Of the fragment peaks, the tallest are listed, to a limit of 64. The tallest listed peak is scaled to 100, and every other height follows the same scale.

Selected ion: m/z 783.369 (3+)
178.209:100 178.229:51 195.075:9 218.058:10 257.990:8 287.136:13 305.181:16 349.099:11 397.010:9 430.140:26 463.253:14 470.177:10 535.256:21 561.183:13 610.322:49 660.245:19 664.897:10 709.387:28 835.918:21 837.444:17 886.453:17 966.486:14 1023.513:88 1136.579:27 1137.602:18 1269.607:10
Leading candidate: ETGC[+57.0215]MVYEK[+114.0429]LGEQVFGTTGK (90%)
Modifications: carbamidomethylation on C4 and a diglycine remnant of ubiquitin on K9
Formula: C100H158N26O35S2
Calculated mass: 2347.0824 Da
Cleavages seen: 9 of 19
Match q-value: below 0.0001
Measured neutral mass: 2347.085 Da
Order not fixed by the main ion series: E1-V6, Y7-K9, G16-T17, T18-K20
Peak assignments: y3 at 305.18; y5 at 463.25; y6 at 610.32; y7 at 709.39; y8 at 837.44; y9 at 966.49; y10 at 1023.51; y11 at 1136.58; y14²⁺ at 835.92; b4-H2O at 430.14; b5-H2O at 561.18; b6-H2O at 660.25; int GC[+57.0215] at 218.06; int GC[+57.0215]M at 349.10

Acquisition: The sample analysed here came from Homo sapiens. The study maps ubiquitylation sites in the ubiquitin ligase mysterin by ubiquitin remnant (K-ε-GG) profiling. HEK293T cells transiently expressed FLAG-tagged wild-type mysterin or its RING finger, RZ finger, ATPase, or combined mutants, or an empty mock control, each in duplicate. Sample details: strain: HEK293T; material: cells; genotype: mysterin wild type overexpression; extract: K-ε-GG ubiquitin remnant peptide enrichment. Digest: trypsin. Instrument and fragmentation method: Orbitrap Fusion Lumos, HCD.